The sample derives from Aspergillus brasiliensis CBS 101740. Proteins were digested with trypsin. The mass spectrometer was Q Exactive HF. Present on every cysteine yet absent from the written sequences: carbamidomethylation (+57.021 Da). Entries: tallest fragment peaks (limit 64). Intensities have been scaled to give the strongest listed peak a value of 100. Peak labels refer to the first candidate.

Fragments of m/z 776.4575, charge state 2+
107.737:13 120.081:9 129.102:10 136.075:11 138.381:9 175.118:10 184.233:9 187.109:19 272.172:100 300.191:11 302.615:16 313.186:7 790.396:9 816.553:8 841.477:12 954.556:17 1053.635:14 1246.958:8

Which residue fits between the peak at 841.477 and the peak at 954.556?
The residue mass of leucine or isoleucine (L/I) is 113.084, which matches the gap of 113.079.

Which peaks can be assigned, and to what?
  175.118 y1
  272.172 y2
  841.477 y7
  954.556 y8
  1053.635 y9
  187.109 b2
  300.191 b3
  313.186 int(LAQ)

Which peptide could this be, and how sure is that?
SVLAQVLIEIVDPR (confidence 99%)

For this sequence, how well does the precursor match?
Theoretical m/z 776.4589; mass error -1.8 ppm.

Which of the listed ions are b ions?
b2 and b3.

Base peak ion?
The peak at m/z 272.172 is the ion y2, which here means the last 2 residues (PR), charge 1+.

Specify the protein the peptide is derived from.
Nuclear pore complex protein (ASPBRDRAFT_149704, A0A1L9UQ88), residues 660 to 673.